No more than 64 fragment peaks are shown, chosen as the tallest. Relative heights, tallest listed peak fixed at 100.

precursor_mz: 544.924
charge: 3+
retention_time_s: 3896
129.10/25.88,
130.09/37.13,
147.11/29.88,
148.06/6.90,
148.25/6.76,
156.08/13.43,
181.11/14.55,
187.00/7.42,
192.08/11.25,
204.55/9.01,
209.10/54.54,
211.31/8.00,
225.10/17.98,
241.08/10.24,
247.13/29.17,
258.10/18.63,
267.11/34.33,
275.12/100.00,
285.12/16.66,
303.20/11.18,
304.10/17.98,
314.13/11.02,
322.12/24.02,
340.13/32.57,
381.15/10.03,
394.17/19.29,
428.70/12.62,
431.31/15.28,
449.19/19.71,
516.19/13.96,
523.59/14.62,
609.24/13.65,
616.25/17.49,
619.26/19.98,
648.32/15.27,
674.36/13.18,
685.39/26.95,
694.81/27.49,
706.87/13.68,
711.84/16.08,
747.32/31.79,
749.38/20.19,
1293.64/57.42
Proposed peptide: DSHHAAQHGM(+15.99)ELGVK (99%)
Mods: oxidation on M10
Share of listed intensity explained: 39%
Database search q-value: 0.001
Neutral mass: 1631.750 Da
Fragment ions: 129.10 (y1-H2O) | 130.09 (y1-NH3) | 147.11 (y1) | 303.20 (y3) | 322.12 (b3-H2O) | 340.13 (b3) | 523.59 (precursor-CH4SO 3+) | 609.24 (b11 2+) | 619.26 (b6) | 674.36 (y6-H2O) | 685.39 (y7-CH4SO) | 747.32 (b7) | 749.38 (y7) | 1293.64 (y12)

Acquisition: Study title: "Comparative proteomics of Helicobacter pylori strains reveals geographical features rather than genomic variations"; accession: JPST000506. Sample details: organism: Helicobacter pylori. Protease: trypsin.